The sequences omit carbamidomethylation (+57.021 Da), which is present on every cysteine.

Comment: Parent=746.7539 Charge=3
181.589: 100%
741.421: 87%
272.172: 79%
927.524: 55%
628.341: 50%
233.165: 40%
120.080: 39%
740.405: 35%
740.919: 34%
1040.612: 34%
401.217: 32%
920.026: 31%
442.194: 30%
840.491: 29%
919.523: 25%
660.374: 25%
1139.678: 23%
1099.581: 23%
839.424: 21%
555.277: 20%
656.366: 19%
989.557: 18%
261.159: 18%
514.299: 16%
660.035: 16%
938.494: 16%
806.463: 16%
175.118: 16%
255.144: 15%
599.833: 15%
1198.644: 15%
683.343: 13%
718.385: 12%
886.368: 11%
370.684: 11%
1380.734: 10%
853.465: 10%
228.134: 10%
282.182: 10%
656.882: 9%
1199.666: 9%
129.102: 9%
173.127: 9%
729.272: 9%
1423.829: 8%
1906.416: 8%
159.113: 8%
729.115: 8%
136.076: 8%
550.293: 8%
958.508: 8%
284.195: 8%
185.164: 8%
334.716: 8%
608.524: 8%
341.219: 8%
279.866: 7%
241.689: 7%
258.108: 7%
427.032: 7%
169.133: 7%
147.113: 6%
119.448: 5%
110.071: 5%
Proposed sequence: FLPSEQIQGVVISVINLEPR
Probability correct: 99%
Close rivals: none
Formula: C102H168N26O30; Monoisotopic mass: 2237.2420 Da; Share of listed intensity explained: 56%; Backbone bonds with an ion: 12 of 19; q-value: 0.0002; Taxon: Homo sapiens
Peak labels:
m/z 120.08: imm. F
m/z 175.12: y_1+
m/z 228.13: internal IN
m/z 233.17: a_2+
m/z 255.14: y_2-NH3+
m/z 258.11: internal EQ
m/z 261.16: b_2+
m/z 272.17: y_2+
m/z 341.22: internal INL
m/z 401.22: y_3+
m/z 442.19: internal PSEQ
m/z 514.30: y_4+
m/z 555.28: internal PSEQI
m/z 628.34: y_5+
m/z 660.04: y_18+++
m/z 660.37: y_18+++ 13C
m/z 741.42: y_6+
m/z 840.49: y_7+
m/z 927.52: y_8+
m/z 989.56: y_18++
m/z 1040.61: y_9+
m/z 1099.58: b_10+
m/z 1139.68: y_10+
m/z 1198.64: b_11+
m/z 1423.83: y_13+

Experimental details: The sample derives from Homo sapiens. Conditions of this sample: material: sural nerve tissue, fresh frozen; extract: 8 M urea, Bioruptor sonication. Proteins were proteolysed with trypsin. For these measurements the instrument was Orbitrap Eclipse and fragmentation was done by HCD.